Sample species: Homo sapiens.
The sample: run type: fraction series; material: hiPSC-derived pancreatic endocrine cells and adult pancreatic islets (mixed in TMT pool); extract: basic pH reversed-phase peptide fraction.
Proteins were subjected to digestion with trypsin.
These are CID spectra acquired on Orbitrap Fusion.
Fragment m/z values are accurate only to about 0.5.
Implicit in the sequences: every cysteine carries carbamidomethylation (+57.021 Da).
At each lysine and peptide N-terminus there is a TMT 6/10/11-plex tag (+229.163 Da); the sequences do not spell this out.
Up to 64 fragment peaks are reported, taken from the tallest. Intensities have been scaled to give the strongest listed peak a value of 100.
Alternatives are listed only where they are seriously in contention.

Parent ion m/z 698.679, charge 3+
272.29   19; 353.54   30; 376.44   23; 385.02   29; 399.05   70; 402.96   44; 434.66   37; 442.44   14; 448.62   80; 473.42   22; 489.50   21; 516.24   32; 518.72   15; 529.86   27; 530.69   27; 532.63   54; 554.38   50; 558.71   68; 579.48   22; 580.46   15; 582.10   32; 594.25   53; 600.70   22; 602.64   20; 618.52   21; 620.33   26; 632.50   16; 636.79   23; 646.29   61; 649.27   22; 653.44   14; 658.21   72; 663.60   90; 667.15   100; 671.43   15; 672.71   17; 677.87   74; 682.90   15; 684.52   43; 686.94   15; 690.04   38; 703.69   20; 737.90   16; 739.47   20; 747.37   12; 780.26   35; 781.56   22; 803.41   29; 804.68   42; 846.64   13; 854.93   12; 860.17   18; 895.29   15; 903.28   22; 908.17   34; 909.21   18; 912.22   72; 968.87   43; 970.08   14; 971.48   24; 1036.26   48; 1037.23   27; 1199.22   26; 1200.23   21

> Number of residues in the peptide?
16 amino acid residues.

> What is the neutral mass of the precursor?
In daltons, 2093.015, from (m/z − 1.00728) × 3.

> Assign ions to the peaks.
620.33  y5
780.26  y6 +C
908.17  y7 +Q
1036.26  y9 +GA
518.72  y9^2
1199.22  y10 +Y
600.70  y10^2
895.29  b6
529.86  b7^2 +Y
558.71  b8^2 +G
594.25  b9^2 +A
658.21  b10^2 +Q
737.90  b11^2 +C
854.93  b13^2 +FS
912.22  b14^2 +N
909.21  y7 13C
1037.23  y9 13C
1200.23  y10 13C

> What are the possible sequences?
VLHGCVYGAQCFSNPR (0.99)